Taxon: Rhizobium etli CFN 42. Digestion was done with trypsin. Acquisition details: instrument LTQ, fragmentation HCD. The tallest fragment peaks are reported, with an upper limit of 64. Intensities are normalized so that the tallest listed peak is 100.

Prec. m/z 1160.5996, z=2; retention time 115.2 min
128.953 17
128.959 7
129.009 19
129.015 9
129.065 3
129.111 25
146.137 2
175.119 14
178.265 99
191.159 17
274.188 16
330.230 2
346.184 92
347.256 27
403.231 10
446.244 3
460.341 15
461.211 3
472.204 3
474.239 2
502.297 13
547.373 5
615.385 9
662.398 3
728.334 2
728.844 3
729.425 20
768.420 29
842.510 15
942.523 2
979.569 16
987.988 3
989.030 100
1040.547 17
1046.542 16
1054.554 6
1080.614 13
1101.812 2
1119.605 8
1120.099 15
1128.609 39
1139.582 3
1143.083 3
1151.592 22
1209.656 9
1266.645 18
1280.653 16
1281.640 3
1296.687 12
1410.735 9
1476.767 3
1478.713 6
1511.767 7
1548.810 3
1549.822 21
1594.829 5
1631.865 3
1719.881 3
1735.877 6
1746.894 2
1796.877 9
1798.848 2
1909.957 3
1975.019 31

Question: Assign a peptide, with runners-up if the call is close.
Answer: VEDGAIAEIRPEPVAGAAIDGGGR, confident

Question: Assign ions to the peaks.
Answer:
129.07	int GA
175.12	y1
346.18	y4
461.21	y5
472.20	b5
768.42	y16^2+
989.03	y21^2+
1040.55	y12
1046.54	y22^2+
1054.55	b10
1266.65	y14
1280.65	b12
1476.77	b14
1746.89	b18
1975.02	b20

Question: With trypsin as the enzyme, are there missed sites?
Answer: None.

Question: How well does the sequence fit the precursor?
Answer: Since the calculated m/z is 1160.5982, the error works out to +1.2 ppm.

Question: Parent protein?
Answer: Phosphonate metabolism protein (phnM2, Q2KA47), residues 22 to 45.